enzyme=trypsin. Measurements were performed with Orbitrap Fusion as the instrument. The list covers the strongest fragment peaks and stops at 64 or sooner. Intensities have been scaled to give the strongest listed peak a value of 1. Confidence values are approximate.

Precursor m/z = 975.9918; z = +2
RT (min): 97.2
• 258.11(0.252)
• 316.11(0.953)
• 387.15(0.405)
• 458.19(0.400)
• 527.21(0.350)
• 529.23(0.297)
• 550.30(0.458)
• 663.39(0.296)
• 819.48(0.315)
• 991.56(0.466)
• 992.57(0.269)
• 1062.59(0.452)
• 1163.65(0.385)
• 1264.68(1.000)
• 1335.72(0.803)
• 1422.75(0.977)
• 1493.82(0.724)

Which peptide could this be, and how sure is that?
ADEAAASATTAATGVLGAGFAK, 0.99

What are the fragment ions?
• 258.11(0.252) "unknown"
• 316.11(0.953) "b3"
• 387.15(0.405) "b4"
• 458.19(0.400) "b5"
• 527.21(0.350) "unknown"
• 529.23(0.297) "b6"
• 550.30(0.458) "y6"
• 663.39(0.296) "y7"
• 819.48(0.315) "y9"
• 991.56(0.466) "y11"
• 992.57(0.269) "unknown"
• 1062.59(0.452) "y12"
• 1163.65(0.385) "y13"
• 1264.68(1.000) "y14"
• 1335.72(0.803) "y15"
• 1422.75(0.977) "y16"
• 1493.82(0.724) "y17"

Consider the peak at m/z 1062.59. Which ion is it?
m/z 1062.59 is assigned as y12, that is, the last 12 residues (AATGVLGAGFAK), charge 1+.

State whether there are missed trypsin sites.
None present.